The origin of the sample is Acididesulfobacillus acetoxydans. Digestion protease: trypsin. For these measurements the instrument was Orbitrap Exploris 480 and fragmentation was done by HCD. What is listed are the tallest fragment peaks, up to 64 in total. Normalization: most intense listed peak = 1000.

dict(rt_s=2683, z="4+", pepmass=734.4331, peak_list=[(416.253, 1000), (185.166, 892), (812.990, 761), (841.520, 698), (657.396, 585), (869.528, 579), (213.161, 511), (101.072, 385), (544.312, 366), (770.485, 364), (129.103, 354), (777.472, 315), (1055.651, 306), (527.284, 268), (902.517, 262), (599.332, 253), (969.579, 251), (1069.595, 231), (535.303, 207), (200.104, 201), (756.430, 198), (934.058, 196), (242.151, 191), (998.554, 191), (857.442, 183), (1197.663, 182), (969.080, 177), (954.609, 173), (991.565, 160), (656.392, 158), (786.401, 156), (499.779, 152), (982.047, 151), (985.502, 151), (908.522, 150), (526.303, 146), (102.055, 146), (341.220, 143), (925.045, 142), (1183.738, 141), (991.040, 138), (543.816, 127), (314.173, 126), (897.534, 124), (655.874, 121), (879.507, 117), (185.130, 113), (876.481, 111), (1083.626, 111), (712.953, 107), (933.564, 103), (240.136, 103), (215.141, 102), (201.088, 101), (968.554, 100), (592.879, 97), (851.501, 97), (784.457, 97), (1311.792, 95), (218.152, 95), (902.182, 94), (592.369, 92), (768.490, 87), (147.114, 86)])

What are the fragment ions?
y1+ at 147.114, y2+ at 218.152, y4+ at 416.253, y5+ at 544.312, y6+ at 657.396, y7+ at 770.485, y8+ at 841.520, y9+ at 954.609, y10+ at 1055.651, y11+ at 1183.738, y11++ at 592.369, y12+ at 1311.792, y13++ at 712.953, y14++ at 777.472, y15++ at 812.990, y16++ at 869.528, y17++ at 933.564, y18++ at 969.080, b2+ at 213.161, b3+ at 341.220, b7+ at 756.430, b9+ at 998.554, b9++ at 499.779, b10+ at 1069.595, b10++ at 535.303, b11+ at 1197.663, b11++ at 599.332, b12++ at 655.874, b16++ at 876.481, b18++ at 991.040, y1-H2O+ at 129.103, y5-H2O+ at 526.303, y5-NH3+ at 527.284, y17-NH3++ at 925.045, b8-H2O+ at 851.501, b18-H2O++ at 982.047, a2+ at 185.166, int LA at 185.130, int QA at 200.104, int EA at 201.088, int TL at 215.141, int QL at 242.151, int LEA at 314.173, Imm-Q at 101.072, Imm-E at 102.055, y17++ isotope at 934.058, y18++ isotope at 969.579

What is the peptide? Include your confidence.
LVQAKESLEAQLAEIQKTLALLQPTAK (prob. 0.99)

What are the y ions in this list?
y1, y2, y4, y5, y6, y7, y8, y9, y10, y11, y12, y13, y14, y15, y16, y17 and y18.

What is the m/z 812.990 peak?
The peak at m/z 812.990 is the ion y15++, which here means the last 15 residues (AEIQKTLALLQPTAK), charge 2+.